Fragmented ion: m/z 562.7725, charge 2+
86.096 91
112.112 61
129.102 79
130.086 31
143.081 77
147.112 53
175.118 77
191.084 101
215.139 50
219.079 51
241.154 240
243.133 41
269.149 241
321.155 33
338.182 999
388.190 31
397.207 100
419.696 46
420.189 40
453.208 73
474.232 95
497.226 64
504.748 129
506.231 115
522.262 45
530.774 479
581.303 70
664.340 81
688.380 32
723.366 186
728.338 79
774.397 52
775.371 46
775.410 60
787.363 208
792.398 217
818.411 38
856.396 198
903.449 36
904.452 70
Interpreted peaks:
* 175.12 = y1
* 338.18 = y2
* 453.21 = y3
* 581.30 = y4
* 728.34 = y5
* 856.40 = y6
* 269.15 = b2
* 397.21 = b3
* 787.36 = b6
* 321.16 = y2-NH3
* 664.34 = y5-CH4SO
* 792.40 = y6-CH4SO
* 419.70 = y6-H2O++
* 420.19 = y6-NH3++
* 723.37 = b6-CH4SO
* 112.11 = a1
* 241.15 = a2
* 530.77 = p-CH4SO++
* 86.10 = imm(L/I)
Leading candidate: [Delta:H(2)C(2)]-IEQM[Oxidation]KDYR (0.75)
Measured neutral mass: 1123.530 Da

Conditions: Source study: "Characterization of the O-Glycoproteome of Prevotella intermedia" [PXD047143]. The sample was obtained from Prevotella intermedia ATCC 25611 = DSM 20706. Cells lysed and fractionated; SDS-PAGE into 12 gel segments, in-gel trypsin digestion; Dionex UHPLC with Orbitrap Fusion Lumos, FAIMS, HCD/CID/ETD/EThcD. Conditions of this sample: strain: ATCC 25611. The sample was digested using trypsin. The instrument was Orbitrap Fusion Lumos.